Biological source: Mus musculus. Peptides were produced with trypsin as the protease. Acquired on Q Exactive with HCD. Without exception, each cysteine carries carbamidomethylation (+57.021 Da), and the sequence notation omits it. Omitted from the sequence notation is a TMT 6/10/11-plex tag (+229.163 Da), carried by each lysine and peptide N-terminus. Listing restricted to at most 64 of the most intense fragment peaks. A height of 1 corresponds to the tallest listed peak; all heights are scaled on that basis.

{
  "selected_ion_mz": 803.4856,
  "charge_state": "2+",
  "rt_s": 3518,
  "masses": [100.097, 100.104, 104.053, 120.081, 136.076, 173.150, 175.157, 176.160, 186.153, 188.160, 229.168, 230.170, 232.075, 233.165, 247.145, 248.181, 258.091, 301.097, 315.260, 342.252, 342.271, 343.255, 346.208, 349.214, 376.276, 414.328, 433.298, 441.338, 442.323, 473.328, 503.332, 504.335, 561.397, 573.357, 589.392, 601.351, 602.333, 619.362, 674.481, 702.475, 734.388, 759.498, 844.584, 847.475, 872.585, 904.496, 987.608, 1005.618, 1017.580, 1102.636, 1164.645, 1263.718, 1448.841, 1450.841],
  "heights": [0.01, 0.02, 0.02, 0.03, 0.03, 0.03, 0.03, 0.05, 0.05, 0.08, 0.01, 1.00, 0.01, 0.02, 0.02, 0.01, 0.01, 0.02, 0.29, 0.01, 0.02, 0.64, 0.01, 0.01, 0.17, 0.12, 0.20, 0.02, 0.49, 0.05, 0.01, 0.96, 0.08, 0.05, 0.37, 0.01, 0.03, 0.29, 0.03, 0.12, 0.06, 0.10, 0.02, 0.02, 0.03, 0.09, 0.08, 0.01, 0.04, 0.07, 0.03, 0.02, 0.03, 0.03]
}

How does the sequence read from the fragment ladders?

Converting the precursor at m/z 803.4856 (2+) to neutral mass gives 1604.957 Da.

The y ions, taken from the C-terminus, build up from water plus a proton (19.018):
y1 376.276: +357.258 = K(+229.16)
y2 433.298: +57.022 = G
y3 504.335: +71.037 = A
y4 619.362: +115.027 = a gap consistent with D
y5 734.388: +115.026 = D
y6 847.475: +113.087 = L/I
y7 904.496: +57.021 = G
y8 1017.580: +113.084 = L/I
y9 1164.645: +147.065 = F
y10 1263.718: +99.073 = V
The last y ion falls 342.25 short of MH+, which corresponds to L/I with the terminal +229.16

We read the b series from the N-terminus, starting from a proton (1.007):
b1 343.255: +342.248 = L/I with the terminal +229.16
b2 442.323: +99.068 = V
b3 589.392: +147.069 = F
b4 702.475: +113.083 = L/I
b5 759.498: +57.023 = G
b6 872.585: +113.087 = L/I
b7 987.608: +115.023 = D
b8 1102.636: +115.028 = a gap consistent with D
Spacing between the final b ion and MH+ minus water: 485.32 = possibly K(+229.16) + Q (order not shown)

Partial sequence: LVFLGLD[gap 115.028]AGK. Mass does not tell L from I, so L stands for either.

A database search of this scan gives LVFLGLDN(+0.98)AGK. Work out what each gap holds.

- N(+0.98): calculated 115.027, observed 115.028
Calculated mass 1604.954 Da; observed 1604.957 Da.

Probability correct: 0.99
Peak assignments: 230.17 cleaved tag; 504.34 y3; 343.26 b1; 442.32 b2; 589.39 b3; 619.36 y4; 315.26 a1; 433.30 y2; 376.28 y1; 702.48 b4; 414.33 a2; 759.50 b5; 904.50 y7; 987.61 b7; 561.40 a3; 1102.64 b8; 734.39 y5; 1017.58 y8; 674.48 a4; 120.08 F immonium; 872.59 b6; 602.33 y4-NH3; 1164.65 y9; 847.48 y6; 844.58 a6; 247.15 VF internal; 1263.72 y10; 601.35 y4-H2O